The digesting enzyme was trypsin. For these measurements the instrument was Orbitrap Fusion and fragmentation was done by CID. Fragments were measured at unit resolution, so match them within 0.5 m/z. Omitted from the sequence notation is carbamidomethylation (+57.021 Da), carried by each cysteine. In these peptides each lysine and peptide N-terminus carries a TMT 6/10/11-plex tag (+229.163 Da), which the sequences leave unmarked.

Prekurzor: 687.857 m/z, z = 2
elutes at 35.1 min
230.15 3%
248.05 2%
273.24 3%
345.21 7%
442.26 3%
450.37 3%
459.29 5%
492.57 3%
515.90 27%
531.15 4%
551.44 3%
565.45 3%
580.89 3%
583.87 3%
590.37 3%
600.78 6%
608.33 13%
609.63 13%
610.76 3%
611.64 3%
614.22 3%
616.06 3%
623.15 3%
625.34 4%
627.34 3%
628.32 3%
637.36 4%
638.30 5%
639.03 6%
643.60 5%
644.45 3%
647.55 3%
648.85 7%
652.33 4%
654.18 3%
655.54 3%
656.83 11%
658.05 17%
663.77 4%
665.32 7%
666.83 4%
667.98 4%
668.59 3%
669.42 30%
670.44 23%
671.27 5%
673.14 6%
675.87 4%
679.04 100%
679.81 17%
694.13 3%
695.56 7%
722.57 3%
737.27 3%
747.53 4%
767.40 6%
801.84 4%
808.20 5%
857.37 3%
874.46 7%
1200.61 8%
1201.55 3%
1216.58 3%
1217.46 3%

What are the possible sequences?
DRHEASGFAR 0.99

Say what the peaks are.
679.04: precursor-H2O 2+
515.90: y9 2+
608.33: y6
1200.61: b9
874.46: y8
345.21: b1
767.40: b4
638.30: b3
1201.55: b9 M+1
590.37: y6-H2O
450.37: y4
857.37: y8-NH3